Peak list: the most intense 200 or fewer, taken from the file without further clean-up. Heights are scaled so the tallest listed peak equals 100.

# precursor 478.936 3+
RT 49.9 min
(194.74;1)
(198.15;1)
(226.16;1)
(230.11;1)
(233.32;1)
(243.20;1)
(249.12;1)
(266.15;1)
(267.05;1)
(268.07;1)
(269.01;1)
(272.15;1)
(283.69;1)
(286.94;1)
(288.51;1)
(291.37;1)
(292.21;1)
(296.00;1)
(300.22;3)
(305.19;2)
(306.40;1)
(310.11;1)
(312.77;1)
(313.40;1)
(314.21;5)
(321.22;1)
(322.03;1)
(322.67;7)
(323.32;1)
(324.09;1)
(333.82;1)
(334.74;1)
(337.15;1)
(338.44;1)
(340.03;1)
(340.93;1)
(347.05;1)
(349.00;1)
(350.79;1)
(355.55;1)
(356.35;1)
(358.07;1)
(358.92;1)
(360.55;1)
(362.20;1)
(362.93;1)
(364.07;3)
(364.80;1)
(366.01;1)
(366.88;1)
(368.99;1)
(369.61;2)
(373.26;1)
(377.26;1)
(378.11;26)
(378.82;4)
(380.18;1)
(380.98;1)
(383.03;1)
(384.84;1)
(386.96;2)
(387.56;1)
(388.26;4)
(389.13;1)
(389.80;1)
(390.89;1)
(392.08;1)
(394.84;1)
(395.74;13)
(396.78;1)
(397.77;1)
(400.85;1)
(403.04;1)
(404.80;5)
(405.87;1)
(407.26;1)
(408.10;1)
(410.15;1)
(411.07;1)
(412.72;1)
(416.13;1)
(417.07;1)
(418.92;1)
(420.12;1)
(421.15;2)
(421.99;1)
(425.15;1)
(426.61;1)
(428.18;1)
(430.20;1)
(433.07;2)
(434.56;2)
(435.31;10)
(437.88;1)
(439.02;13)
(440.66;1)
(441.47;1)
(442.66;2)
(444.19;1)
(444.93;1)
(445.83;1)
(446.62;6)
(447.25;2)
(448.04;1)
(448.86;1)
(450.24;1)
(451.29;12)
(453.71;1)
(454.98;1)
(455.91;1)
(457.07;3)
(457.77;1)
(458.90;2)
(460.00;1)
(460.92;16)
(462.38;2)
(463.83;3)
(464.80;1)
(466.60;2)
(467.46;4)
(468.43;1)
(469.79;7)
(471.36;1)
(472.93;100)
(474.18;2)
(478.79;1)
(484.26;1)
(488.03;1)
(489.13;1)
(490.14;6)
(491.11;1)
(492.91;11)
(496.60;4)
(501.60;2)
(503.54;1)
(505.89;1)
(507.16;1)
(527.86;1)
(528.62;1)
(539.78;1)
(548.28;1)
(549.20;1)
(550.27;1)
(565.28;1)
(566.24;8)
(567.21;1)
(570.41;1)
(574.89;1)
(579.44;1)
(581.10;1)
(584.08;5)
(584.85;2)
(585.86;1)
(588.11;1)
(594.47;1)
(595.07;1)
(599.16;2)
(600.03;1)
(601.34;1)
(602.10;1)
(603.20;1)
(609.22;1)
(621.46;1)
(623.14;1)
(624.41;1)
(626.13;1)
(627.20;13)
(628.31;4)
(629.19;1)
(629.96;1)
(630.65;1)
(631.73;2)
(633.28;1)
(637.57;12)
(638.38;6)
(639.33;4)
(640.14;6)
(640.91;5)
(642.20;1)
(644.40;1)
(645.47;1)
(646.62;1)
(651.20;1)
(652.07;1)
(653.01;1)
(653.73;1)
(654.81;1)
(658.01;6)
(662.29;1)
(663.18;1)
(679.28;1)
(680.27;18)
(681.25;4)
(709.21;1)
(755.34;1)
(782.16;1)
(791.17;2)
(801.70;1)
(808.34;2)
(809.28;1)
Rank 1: [+304.2071]-GQHQNDK[+304.2071] [98%]
Elemental formula: C48[13C]14H101N15[15N]4O19; Backbone bonds with an ion: 5 of 6; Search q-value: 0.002; Protein match: Basigin (BSG, P35613); Protein positions: 369-375; Taxon: Homo sapiens; Measured neutral mass: 1433.786 Da; Cleavage: one end was not made by the enzyme
Fragment ions: y_1 451.29, y_2 566.24, y_3 680.27, y_4^2 404.80, b_2 490.14, b_3 627.20, b_3^2 314.21, b_4^2 378.11, b_5^2 435.31, b_6^2 492.91, y_4-H2O^2 395.74, b_2+i 491.11, y_2+i 567.21, b_3+i 628.31, y_3+i 681.25

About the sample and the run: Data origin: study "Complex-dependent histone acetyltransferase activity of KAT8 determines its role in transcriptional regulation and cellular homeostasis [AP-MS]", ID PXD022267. Taxon: Homo sapiens. Experimental condition: strain: THP-1; material: cells, anti-FLAG immunoprecipitate; treatment: anti-FLAG pull-down; mixed bait: parental, FLAG-KANSL2, FLAG-KANSL3, FLAG-KAT8. Enzymatic digestion was performed using trypsin. Which instrument and fragmentation? Orbitrap Fusion Lumos and CID. Fragment m/z values are accurate only to about 0.5.